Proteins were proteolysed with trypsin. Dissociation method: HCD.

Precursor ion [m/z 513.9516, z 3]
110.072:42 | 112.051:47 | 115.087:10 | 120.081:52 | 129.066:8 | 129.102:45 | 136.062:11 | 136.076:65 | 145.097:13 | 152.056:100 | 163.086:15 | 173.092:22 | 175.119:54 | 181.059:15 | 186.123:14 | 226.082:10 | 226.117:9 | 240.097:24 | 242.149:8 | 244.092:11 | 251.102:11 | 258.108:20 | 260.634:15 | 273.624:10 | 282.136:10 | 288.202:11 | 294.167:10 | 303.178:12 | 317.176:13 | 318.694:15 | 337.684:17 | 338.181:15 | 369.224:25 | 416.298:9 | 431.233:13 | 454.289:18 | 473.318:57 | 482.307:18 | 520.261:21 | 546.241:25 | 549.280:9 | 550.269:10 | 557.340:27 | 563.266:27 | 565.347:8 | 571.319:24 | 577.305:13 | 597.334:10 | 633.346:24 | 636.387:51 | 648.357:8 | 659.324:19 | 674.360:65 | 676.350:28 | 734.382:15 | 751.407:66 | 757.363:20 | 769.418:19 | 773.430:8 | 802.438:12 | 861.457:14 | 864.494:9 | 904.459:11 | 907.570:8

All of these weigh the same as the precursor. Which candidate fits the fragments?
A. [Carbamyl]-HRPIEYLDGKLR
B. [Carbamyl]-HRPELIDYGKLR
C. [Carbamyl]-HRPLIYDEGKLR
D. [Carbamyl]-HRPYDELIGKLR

B fits best.

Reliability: almost certain, 99%
Ions assigned:
imm H	110.072
imm Y	136.076
y(1)	175.119
GK internal	186.123
b(4)-NH3^2	273.624
b(4)^2	282.136
y(2)	288.202
y(5)^2	318.694
y(3)	416.298
y(4)	473.318
b(4)-NH3	546.241
b(4)	563.266
y(5)	636.387
a(5)	648.357
b(5)-NH3	659.324
b(11)-H2O^2	674.360
b(5)	676.350
y(6)-NH3	734.382
y(6)	751.407
y(7)	864.494
b(7)	904.459